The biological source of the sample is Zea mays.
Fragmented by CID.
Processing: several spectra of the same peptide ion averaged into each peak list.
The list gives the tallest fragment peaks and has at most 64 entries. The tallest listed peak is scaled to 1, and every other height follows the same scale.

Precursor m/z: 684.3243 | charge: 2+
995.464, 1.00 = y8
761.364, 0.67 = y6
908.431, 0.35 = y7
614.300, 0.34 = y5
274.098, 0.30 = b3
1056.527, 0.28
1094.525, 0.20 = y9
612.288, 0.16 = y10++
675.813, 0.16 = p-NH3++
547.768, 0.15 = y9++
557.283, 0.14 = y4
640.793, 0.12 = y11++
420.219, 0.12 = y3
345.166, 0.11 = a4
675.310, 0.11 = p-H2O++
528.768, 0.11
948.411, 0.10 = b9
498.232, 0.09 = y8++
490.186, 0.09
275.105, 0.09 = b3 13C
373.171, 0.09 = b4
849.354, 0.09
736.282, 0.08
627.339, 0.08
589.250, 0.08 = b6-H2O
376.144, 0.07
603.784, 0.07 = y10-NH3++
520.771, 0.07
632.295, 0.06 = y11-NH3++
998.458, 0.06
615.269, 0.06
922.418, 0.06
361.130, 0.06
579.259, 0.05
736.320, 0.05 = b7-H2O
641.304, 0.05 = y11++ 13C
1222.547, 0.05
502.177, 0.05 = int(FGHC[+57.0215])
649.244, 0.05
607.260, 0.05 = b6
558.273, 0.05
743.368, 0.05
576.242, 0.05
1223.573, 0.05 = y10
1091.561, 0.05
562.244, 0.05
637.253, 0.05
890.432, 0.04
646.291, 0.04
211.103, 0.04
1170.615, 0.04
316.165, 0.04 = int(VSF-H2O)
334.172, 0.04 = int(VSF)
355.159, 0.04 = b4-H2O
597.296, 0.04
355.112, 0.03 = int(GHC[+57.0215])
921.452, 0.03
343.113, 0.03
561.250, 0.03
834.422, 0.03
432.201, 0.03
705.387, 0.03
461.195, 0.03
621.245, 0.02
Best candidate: SGEVSFFGHC[+57.0215]LK, near certain
Monoisotopic mass: 1366.6340 Da | Intensity explained: 71% | Bonds covered: 9 of 11